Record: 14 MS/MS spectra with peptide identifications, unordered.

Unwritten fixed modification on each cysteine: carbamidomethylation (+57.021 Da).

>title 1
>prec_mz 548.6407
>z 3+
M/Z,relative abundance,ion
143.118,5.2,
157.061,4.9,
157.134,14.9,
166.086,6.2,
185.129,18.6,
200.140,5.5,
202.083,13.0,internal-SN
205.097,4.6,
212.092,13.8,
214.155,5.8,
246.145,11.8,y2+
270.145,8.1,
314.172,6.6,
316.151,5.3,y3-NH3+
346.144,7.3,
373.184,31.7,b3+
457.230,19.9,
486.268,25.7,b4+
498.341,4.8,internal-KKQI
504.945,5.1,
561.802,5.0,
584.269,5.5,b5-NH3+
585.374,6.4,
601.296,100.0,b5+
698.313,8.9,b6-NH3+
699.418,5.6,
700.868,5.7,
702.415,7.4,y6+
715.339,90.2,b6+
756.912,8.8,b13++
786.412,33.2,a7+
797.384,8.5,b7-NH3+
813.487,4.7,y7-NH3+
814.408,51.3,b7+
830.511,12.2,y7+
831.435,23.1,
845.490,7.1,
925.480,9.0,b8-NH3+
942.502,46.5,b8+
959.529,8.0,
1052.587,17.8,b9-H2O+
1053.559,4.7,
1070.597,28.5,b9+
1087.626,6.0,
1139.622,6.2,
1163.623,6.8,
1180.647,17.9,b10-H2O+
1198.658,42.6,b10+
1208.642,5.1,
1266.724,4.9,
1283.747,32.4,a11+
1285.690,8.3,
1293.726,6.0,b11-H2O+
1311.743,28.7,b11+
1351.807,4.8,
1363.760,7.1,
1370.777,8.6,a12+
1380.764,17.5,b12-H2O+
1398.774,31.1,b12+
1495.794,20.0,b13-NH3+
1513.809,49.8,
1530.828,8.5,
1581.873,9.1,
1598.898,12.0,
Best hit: RSEIDNVKKQISNL - firm, 99%
Matched intensity: 69%
Bonds covered: 11 of 13
Organism: Homo sapiens
Neutral mass: 1642.900 Da
Residues whose order the peaks leave open: R1-E3

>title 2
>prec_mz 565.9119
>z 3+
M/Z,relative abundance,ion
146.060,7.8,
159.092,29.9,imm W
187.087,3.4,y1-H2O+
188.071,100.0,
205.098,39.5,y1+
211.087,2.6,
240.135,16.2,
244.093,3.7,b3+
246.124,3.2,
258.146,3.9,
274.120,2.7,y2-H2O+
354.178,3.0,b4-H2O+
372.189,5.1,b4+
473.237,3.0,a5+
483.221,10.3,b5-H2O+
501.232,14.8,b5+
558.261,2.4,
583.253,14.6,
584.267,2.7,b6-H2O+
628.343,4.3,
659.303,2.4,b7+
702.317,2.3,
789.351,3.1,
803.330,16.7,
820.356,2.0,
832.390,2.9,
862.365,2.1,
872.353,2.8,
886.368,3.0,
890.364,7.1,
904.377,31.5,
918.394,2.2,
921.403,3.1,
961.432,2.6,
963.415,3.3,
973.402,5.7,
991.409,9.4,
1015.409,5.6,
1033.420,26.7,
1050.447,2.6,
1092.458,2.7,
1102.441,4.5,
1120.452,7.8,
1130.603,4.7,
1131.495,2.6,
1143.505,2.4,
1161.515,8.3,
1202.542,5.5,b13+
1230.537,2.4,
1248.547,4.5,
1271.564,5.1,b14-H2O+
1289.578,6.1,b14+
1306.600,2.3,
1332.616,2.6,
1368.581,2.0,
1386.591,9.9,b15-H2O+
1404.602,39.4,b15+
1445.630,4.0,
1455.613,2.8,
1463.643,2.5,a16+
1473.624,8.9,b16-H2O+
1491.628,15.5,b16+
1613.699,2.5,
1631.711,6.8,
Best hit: GGEKETGGGRESGSDSW - firm, 99%
Matched intensity: 38%
Bonds covered: 8 of 16
Organism: Caenorhabditis elegans
Neutral mass: 1694.714 Da
Residues whose order the peaks leave open: G1-E3, T6-G7, G8-G13

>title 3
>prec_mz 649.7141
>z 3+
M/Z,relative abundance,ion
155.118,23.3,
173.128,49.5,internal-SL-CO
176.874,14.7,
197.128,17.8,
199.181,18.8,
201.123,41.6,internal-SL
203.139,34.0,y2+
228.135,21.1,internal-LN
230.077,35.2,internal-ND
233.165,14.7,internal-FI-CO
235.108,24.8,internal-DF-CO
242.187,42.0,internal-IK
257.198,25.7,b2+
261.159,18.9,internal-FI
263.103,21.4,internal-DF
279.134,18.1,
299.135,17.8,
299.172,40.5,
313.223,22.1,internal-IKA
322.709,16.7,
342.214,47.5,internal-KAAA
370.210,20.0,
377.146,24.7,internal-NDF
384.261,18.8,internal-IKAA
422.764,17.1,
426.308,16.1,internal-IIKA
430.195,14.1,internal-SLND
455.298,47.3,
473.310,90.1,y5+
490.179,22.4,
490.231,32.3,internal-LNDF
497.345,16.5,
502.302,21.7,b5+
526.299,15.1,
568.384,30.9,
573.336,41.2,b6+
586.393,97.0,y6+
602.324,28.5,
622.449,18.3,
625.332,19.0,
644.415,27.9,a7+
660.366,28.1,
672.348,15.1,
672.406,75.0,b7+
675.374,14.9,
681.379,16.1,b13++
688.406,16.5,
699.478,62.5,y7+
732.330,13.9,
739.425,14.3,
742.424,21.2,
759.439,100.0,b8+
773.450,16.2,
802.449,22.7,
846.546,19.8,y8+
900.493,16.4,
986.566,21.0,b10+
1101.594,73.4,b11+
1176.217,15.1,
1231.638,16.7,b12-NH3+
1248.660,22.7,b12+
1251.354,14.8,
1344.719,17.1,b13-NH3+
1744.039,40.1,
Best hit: KKSGTAVSLNDFIIKAAAL - firm, 99%
Matched intensity: 65%
Bonds covered: 11 of 18
Organism: Caenorhabditis elegans
Neutral mass: 1946.120 Da
Residues whose order the peaks leave open: S3-T5, L9-N10, K15-A17, A18-L19

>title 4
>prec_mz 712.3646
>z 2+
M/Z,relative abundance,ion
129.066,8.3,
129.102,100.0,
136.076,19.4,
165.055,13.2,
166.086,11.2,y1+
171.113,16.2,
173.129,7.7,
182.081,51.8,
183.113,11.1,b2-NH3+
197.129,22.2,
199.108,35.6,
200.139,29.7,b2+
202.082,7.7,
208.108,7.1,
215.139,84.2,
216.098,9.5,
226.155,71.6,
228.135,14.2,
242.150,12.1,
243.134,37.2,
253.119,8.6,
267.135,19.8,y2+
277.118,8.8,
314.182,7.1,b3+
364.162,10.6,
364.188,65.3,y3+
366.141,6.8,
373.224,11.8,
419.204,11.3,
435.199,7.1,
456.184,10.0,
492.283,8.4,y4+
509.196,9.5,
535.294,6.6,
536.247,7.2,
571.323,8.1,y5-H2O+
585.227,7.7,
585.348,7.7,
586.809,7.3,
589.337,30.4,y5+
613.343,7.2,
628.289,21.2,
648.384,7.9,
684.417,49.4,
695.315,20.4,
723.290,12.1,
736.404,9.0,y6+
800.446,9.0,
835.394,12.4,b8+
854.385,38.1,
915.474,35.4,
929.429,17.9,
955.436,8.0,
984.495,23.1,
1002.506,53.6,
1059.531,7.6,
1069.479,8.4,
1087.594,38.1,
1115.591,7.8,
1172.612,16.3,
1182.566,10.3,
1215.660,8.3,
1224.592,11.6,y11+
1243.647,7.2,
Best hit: AKNSESAFPKPTF - firm, 99%
Matched intensity: 18%
Bonds covered: 8 of 12
Organism: Caenorhabditis elegans
Neutral mass: 1422.715 Da
Residues whose order the peaks leave open: A1-K2, S4-A7

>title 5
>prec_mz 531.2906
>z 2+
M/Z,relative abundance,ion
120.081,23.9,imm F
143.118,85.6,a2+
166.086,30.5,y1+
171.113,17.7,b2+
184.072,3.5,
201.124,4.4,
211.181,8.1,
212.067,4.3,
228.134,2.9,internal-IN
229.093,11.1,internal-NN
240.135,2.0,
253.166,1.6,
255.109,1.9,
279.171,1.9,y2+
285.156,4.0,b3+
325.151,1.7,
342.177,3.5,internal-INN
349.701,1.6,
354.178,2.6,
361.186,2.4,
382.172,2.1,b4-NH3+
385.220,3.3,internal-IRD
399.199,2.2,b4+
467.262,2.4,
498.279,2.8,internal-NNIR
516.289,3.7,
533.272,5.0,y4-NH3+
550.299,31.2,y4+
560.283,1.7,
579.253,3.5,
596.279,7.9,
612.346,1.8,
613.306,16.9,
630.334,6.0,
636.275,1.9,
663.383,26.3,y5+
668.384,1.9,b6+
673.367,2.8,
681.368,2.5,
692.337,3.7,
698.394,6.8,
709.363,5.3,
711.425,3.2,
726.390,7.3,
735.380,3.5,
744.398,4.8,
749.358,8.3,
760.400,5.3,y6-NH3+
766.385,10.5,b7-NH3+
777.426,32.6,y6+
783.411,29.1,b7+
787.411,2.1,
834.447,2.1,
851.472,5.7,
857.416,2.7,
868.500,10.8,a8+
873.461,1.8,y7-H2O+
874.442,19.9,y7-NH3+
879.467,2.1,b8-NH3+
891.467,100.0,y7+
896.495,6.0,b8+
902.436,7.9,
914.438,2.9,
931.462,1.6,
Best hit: GINNIRDLF - firm, 99%
Matched intensity: 76%
Bonds covered: 7 of 8
Organism: Caenorhabditis elegans
Neutral mass: 1060.567 Da
Residues whose order the peaks leave open: G1-I2

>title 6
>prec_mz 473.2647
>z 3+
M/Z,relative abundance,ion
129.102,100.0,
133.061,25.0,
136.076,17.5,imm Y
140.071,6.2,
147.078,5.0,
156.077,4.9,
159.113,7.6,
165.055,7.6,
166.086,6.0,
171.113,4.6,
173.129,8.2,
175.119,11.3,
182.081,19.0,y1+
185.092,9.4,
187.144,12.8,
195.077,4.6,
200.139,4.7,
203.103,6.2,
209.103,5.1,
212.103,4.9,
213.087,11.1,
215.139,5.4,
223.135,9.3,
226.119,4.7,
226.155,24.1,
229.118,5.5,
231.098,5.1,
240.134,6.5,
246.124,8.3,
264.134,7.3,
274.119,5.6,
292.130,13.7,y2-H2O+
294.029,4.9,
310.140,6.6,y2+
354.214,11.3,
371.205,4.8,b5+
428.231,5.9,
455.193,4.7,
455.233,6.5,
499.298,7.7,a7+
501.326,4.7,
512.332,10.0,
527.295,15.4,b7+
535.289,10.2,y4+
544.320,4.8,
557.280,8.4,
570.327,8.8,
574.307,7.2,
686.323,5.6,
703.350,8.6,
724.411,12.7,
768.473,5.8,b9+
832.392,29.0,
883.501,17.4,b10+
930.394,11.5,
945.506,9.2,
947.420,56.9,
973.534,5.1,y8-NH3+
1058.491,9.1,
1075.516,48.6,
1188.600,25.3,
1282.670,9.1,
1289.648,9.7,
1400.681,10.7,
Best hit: GGAKGGVKIDPKQY - good, 90%
Matched intensity: 16%
Bonds covered: 6 of 13
Organism: Caenorhabditis elegans
Neutral mass: 1416.772 Da
Residues whose order the peaks leave open: G1-G5, G6-V7, K8-I9, P11-K12

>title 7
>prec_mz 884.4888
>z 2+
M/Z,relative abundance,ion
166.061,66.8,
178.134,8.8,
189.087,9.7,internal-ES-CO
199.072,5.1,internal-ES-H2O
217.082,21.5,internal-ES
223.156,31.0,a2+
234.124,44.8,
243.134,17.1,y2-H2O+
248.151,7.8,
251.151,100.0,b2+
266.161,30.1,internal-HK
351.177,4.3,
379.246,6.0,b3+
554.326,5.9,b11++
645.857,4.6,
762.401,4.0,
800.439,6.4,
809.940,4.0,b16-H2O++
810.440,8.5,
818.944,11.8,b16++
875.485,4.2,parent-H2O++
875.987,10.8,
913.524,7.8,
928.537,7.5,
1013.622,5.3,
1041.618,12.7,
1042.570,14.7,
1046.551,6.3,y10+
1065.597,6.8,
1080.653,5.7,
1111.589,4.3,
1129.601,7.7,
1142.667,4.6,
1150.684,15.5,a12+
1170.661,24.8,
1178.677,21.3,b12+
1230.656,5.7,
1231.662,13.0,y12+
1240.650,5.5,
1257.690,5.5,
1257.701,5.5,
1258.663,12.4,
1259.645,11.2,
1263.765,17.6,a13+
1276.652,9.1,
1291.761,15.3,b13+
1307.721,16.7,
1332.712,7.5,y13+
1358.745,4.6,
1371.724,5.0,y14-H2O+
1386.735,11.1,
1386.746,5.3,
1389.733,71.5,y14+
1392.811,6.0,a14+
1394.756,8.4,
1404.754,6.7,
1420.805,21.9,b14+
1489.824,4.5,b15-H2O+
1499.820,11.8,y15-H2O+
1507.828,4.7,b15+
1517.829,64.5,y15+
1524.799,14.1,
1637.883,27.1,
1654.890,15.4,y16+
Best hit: IHKGTGKRASAALESEL - firm, 99%
Matched intensity: 57%
Bonds covered: 12 of 16
Organism: Caenorhabditis elegans
Neutral mass: 1766.963 Da
Residues whose order the peaks leave open: G6-K7, R8-A11

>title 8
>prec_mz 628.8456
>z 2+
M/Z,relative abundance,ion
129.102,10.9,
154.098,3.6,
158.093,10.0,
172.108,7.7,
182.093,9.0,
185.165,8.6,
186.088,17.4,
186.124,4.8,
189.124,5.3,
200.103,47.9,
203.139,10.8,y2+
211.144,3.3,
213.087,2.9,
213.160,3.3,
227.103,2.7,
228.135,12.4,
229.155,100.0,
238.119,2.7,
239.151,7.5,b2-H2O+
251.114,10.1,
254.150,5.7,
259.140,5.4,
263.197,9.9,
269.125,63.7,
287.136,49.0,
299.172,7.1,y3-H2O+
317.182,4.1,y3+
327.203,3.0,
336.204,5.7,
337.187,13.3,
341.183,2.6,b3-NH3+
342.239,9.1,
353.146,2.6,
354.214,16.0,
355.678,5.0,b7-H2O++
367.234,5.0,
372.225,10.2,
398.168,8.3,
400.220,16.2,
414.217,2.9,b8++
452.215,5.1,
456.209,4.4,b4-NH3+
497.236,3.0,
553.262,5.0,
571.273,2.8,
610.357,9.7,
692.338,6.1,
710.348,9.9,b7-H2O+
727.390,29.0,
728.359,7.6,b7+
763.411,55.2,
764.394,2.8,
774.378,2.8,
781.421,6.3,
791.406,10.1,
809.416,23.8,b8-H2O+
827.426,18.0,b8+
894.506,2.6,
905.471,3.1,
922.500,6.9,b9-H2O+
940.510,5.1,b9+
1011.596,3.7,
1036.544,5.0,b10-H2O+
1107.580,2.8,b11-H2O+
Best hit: QKTDGPTVINAL - good, 90%
Matched intensity: 16%
Bonds covered: 4 of 11
Organism: Caenorhabditis elegans
Neutral mass: 1255.677 Da
Residues whose order the peaks leave open: Q1-T7, A11-L12

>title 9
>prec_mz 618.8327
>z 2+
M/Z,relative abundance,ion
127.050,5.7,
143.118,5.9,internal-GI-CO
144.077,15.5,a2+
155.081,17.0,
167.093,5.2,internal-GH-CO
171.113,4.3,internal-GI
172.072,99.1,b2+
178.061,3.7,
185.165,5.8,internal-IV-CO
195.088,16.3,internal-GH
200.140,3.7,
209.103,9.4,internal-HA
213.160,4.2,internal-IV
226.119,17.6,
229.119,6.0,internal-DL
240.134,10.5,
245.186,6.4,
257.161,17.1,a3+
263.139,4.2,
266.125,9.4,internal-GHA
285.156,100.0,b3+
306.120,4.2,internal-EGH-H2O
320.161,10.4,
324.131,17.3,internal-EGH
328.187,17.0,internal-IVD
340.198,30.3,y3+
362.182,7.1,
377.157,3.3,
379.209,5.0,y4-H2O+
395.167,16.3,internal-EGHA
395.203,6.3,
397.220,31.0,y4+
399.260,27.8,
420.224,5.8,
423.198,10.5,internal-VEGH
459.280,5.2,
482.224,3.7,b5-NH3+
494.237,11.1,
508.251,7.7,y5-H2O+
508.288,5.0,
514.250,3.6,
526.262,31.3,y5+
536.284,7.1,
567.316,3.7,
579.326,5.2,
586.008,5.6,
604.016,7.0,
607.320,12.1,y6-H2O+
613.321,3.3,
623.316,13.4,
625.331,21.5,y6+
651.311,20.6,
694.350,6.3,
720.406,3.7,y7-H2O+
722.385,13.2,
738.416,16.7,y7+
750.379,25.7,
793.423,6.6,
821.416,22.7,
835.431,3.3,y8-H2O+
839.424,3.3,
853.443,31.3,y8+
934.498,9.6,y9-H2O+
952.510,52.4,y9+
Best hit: NGIVDLVEGHAL - firm, 99%
Matched intensity: 68%
Bonds covered: 8 of 11
Organism: Caenorhabditis elegans
Neutral mass: 1235.651 Da
Residues whose order the peaks leave open: N1-G2, H10-L12

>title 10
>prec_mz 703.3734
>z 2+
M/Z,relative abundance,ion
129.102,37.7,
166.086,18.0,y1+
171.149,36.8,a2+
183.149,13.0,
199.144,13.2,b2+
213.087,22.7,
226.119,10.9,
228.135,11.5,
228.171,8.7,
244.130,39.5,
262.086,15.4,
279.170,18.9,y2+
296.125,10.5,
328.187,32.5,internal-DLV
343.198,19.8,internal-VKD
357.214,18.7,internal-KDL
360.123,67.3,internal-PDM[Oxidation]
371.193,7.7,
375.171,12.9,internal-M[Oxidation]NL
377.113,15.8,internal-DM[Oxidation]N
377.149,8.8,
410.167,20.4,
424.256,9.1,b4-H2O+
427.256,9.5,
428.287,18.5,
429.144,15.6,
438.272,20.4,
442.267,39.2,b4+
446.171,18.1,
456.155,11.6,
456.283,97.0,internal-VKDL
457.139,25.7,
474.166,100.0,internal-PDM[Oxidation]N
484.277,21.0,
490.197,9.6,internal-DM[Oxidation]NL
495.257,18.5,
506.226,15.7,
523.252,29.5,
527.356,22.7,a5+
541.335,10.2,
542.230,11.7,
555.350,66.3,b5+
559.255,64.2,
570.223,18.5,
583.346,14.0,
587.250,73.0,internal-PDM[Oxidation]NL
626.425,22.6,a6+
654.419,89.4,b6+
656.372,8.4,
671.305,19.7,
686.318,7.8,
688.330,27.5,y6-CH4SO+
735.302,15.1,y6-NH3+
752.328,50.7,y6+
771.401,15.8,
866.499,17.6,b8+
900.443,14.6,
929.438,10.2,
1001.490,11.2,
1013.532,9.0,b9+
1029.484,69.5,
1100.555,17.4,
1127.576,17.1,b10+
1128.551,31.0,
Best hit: VVKDLVPDM[Oxidation]NLF - firm, 99%
Matched intensity: 56%
Bonds covered: 8 of 11
Neutral mass: 1404.732 Da
Residues whose order the peaks leave open: K3-D4, P7-D8

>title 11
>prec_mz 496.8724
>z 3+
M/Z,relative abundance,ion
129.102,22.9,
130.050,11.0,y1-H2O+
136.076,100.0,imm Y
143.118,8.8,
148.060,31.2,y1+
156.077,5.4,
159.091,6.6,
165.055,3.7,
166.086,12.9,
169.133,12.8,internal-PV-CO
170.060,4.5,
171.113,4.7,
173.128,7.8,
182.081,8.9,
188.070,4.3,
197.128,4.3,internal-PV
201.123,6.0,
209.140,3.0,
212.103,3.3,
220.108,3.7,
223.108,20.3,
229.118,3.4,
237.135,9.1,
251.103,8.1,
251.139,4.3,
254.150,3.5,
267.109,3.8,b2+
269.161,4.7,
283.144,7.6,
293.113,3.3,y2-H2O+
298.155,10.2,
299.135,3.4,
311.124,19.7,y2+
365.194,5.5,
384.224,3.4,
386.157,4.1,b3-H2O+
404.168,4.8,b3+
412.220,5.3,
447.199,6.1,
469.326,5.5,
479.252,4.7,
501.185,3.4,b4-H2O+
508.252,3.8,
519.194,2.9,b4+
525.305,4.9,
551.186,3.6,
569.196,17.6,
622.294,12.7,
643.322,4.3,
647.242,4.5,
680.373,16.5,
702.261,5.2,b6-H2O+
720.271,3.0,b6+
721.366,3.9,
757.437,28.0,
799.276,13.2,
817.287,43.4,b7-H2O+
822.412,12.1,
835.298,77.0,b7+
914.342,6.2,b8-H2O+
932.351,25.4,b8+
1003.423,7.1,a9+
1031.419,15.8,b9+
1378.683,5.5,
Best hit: EHHDNSDPVFYE - firm, 99%
Matched intensity: 53%
Bonds covered: 9 of 11
Neutral mass: 1487.595 Da
Residues whose order the peaks leave open: E1-H2, N5-S6

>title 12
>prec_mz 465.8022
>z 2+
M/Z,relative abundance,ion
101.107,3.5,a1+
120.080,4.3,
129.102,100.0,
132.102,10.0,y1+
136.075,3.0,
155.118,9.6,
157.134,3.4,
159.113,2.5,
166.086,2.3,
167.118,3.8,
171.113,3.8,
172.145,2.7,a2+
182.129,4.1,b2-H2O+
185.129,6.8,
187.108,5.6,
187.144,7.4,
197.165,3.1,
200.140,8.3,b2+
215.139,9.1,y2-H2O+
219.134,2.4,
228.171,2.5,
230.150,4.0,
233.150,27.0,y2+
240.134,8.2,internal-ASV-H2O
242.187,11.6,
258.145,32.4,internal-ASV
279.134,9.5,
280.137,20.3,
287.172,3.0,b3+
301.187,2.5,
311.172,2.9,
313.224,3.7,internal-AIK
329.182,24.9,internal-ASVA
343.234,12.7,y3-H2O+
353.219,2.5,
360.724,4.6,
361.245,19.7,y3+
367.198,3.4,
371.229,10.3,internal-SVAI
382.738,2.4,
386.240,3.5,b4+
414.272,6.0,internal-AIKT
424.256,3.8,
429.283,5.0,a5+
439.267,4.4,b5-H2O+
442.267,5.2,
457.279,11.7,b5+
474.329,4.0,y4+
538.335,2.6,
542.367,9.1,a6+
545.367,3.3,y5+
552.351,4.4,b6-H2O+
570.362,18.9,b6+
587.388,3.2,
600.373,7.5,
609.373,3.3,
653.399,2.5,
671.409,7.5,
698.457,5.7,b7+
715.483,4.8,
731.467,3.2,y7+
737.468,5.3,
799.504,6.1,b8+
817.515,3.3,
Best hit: KASVAIKTL - firm, 99%
Matched intensity: 49%
Bonds covered: 7 of 8
Organism: Caenorhabditis elegans
Neutral mass: 929.590 Da
Residues whose order the peaks leave open: K1-A2

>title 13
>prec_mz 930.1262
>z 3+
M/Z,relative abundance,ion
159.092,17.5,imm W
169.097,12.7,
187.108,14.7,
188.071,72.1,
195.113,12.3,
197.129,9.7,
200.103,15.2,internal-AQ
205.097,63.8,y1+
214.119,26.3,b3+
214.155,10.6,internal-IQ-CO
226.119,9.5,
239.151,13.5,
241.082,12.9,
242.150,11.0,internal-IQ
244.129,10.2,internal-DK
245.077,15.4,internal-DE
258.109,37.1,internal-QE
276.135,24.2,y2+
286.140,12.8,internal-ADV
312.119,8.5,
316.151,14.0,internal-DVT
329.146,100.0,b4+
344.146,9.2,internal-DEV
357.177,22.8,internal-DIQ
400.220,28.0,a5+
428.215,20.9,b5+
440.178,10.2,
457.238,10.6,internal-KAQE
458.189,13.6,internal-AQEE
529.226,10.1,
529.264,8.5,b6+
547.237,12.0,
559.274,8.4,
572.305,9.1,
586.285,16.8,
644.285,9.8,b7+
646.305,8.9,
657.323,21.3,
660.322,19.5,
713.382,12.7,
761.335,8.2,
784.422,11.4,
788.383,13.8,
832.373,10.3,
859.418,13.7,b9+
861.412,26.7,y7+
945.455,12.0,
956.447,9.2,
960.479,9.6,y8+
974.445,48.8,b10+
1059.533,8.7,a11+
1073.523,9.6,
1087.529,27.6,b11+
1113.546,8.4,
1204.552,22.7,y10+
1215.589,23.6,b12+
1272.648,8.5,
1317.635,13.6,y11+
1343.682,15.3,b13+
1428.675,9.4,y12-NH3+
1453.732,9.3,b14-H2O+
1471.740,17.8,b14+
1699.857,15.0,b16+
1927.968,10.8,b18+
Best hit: AAADVTDKSDIQKQIDEVKAQEEAW - firm, 99%
Matched intensity: 66%
Bonds covered: 17 of 24
Organism: Caenorhabditis elegans
Neutral mass: 2787.357 Da
Residues whose order the peaks leave open: K8-S9, K19-E23

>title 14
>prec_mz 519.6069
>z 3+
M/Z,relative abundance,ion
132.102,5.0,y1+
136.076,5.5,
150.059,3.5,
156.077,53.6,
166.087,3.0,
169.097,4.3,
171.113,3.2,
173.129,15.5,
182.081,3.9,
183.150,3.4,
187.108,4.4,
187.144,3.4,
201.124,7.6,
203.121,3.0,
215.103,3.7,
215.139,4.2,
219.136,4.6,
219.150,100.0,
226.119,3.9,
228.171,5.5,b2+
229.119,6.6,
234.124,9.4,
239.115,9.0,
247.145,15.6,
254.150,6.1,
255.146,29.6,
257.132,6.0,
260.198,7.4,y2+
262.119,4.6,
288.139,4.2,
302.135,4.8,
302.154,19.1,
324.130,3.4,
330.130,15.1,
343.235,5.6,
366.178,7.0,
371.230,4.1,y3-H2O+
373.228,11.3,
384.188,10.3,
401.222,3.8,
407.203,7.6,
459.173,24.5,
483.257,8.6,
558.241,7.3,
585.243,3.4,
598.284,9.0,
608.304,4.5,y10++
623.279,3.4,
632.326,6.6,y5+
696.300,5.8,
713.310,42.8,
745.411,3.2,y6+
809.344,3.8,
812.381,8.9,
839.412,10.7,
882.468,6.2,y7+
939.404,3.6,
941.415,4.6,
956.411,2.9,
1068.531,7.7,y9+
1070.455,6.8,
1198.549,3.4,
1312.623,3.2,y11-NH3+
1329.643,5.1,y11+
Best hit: VKNFGEHLDQEKL - good, 90%
Matched intensity: 9%
Bonds covered: 8 of 12
Organism: Caenorhabditis elegans
Neutral mass: 1555.799 Da
Residues whose order the peaks leave open: V1-K2, G5-E6, D9-E11

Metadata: The sample under study is from Caenorhabditis elegans. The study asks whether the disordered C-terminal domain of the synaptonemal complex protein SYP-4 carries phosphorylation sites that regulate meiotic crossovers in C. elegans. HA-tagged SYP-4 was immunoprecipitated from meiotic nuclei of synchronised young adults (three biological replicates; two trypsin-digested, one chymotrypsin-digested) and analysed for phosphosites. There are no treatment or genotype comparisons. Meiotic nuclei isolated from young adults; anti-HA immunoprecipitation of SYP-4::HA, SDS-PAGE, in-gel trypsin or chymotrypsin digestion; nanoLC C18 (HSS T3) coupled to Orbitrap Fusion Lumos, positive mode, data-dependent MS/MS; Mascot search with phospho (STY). Proteins were subjected to digestion with chymotrypsin.